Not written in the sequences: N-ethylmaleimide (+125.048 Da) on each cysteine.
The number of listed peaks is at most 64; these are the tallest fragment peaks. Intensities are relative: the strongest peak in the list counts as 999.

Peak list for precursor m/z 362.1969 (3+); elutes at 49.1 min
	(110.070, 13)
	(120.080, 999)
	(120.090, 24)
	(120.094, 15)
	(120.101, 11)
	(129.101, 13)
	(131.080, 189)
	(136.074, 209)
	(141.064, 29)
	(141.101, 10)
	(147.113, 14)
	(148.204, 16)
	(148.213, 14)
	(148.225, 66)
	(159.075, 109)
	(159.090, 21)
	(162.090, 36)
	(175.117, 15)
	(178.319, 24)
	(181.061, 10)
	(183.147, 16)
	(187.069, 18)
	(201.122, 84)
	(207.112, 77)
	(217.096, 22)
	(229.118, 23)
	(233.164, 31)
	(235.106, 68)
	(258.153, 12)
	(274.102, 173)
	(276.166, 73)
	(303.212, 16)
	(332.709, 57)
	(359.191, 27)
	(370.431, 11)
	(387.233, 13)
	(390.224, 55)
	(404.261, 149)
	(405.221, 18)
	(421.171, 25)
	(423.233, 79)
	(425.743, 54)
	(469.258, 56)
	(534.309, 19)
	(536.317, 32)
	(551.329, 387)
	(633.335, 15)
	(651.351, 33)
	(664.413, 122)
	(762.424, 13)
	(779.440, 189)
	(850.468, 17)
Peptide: FSADIFTRK (almost certain, 99%)
Modified residues: none
Calculated mass: 1083.5713 Da
Share of listed intensity explained: 80%
Backbone bonds with an ion: 8 of 8
Residues whose order the peaks leave open: none
Matched peaks:
F immonium 120.08
y1-H2O 129.10
int(SA-CO) 131.08
int(SA-H2O) 141.06
y1 147.11
int(SA) 159.08
int(AD) 187.07
int(DI-CO) 201.12
a2 207.11
b2-H2O 217.10
int(DI) 229.12
b2 235.11
int(TR) 258.15
int(SAD) 274.10
y4(2+) 276.17
y2 303.21
y5(2+) 332.71
y3-NH3 387.23
y6(2+) 390.22
y3 404.26
int(FTR) 405.22
b4 421.17
y7(2+) 425.74
y8(2+) 469.26
y4 551.33
y5 664.41
y6 779.44
y7 850.47

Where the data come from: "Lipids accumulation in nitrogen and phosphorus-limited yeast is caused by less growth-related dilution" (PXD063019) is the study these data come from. The study covers Yarrowia lipolytica and Rhodotorula toruloides. Recorded for this sample: strain: IFO0880; material: cells; method: label-free data-dependent acquisition, Orbitrap Fusion Lumos. Proteolysis: trypsin. Which fragmentation method? HCD.